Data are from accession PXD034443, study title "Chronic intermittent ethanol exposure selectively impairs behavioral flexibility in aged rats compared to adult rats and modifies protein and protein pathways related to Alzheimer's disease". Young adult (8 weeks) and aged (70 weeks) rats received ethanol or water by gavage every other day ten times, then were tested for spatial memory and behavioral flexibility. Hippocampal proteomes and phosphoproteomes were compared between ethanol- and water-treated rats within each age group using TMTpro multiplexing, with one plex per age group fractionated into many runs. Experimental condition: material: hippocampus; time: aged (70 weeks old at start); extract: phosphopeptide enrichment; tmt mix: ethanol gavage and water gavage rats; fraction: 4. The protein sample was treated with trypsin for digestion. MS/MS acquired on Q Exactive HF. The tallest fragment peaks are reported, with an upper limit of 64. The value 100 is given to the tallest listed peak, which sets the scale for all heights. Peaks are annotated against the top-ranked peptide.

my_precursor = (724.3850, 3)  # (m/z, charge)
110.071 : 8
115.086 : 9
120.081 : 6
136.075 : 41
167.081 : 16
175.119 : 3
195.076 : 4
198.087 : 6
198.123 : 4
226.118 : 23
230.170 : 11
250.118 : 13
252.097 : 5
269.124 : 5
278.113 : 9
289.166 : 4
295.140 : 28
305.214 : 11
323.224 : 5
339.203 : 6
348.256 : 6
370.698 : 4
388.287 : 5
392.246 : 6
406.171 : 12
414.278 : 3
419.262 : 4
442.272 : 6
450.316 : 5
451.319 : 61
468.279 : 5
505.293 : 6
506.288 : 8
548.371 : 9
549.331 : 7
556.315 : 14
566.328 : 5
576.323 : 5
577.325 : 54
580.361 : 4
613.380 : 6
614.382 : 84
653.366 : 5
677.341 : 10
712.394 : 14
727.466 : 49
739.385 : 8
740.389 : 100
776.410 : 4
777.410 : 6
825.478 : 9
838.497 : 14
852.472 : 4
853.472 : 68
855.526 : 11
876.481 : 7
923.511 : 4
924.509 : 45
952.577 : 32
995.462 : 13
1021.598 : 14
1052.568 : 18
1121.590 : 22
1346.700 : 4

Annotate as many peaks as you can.
y1 +K(+304.21) 451.319
y2 +Y 614.382
y3 +L 727.466
y4 +Q 855.526
y5 +P 952.577
b1 +(+304.21)-S 392.246
b2 +N 506.288
b3 +A 577.325
b4 +Y 740.389
b5 +L 853.472
b6 +A 924.509
b7 +Q 1052.568
y4-NH3 838.497
y5-NH3 2+ 468.279
y6-H3PO4 1021.598
b8-H3PO4 1121.590
b10-H3PO4 1346.700
a3 549.331
a4 712.394
a5 825.478
int(PQ-CO) 198.123
int(PQ) 226.118
int(PQL) 339.203
immonium Y 136.075
intact tag 305.214

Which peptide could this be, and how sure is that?
(+304.21)-SNAYLAQS(+79.97)PQLYK(+304.21) 99%

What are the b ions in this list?
b1, b2, b3, b4, b5, b6 and b7.

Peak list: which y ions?
y1, y2, y3, y4 and y5.

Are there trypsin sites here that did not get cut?
Zero missed sites.